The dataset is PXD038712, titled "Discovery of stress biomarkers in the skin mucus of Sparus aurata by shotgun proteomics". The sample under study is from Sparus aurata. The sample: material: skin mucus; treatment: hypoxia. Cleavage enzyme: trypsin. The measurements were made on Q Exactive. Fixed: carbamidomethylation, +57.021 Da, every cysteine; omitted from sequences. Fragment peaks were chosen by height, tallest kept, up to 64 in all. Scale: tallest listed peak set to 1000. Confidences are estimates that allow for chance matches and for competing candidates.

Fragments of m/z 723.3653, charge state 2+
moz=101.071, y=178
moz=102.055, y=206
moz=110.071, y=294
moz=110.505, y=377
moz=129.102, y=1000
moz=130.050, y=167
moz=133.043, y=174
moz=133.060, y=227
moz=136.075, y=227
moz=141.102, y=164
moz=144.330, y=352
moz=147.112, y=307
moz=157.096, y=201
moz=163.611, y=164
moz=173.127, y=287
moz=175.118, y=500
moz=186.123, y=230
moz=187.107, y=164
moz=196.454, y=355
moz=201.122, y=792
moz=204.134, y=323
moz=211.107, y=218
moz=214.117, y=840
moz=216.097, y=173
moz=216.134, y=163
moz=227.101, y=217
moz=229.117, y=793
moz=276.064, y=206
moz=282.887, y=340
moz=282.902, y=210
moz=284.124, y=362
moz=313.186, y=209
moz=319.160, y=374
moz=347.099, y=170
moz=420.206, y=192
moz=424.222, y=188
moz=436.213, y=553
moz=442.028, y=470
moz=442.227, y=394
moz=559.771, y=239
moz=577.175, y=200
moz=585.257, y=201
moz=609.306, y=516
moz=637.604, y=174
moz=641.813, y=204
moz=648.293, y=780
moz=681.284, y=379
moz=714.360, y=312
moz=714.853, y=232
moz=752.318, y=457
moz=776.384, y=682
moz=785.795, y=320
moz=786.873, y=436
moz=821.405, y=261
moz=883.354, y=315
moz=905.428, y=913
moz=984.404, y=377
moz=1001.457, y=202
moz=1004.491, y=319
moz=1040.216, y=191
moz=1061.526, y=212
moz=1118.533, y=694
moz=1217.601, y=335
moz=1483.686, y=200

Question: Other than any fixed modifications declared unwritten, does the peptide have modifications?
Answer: No, there is none to report.

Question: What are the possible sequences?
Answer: EVVNVEKPDSSSR (prob. 99%)

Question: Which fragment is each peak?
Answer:
102.055  a1
175.118  y1
201.122  a2
211.107  b2-H2O
229.117  b2
313.186  VVN internal
424.222  b4-H2O
436.213  y4
442.227  b4
559.771  y10++
609.306  y11++
648.293  y6
714.360  p-H2O++
714.853  p-NH3++
776.384  y7
905.428  y8
1004.491  y9
1118.533  y10
1217.601  y11

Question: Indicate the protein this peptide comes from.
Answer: TBC1 domain family member 8B (TBC1D8B, A0A671WVB4), residues 344 to 356.

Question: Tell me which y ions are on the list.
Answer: y1, y4, y6, y7, y8, y9, y10 and y11.

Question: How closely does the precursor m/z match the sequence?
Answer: theoretical_mz=723.3652; error=+0.2 ppm.

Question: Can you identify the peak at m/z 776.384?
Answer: The peak at m/z 776.384 is the ion y7, which here means the last 7 residues (KPDSSSR), charge 1+.